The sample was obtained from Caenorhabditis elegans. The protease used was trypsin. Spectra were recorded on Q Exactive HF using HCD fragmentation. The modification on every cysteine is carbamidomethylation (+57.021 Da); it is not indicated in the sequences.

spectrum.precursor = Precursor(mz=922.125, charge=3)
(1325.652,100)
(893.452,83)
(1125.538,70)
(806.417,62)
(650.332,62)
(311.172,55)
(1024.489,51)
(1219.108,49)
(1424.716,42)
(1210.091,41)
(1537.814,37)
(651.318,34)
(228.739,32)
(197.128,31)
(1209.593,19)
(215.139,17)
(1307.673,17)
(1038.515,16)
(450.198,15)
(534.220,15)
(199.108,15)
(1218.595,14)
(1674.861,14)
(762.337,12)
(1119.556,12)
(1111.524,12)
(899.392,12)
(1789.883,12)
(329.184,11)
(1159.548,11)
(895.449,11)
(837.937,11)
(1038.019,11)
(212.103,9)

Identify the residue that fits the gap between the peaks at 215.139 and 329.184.
The separation is 114.045, consistent with asparagine (N) at residue mass 114.043.

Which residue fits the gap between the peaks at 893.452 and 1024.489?
The step is 131.037; methionine (M) has residue mass 131.040 and matches it.

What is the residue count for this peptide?
25 residues in total.

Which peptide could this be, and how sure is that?
LTNPTYGDLN[Deamidated]HLVSLTMSGVTTCLR (confident, 98%)

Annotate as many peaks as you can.
b2-H2O = 197.128, int. PT = 199.108, int. NP = 212.103, b2 = 215.139, b3-H2O = 311.172, b3 = 329.184, int. PTYGD = 534.220, y5 = 650.332, y7 = 806.417, y15^2 = 837.937, y8 = 893.452, y16^2 = 895.449, y9 = 1024.489, y19^2 = 1038.019, y19^2 13C = 1038.515, y20^2 = 1119.556, y10 = 1125.538, y22-H2O^2 = 1209.593, y22-NH3^2 = 1210.091, y22^2 = 1218.595, y12 = 1325.652, y13 = 1424.716, y14 = 1537.814, y15 = 1674.861, y16 = 1789.883

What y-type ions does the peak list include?
y5, y7, y8, y9, y10, y12, y13, y14, y15, y16, y19, y20 and y22.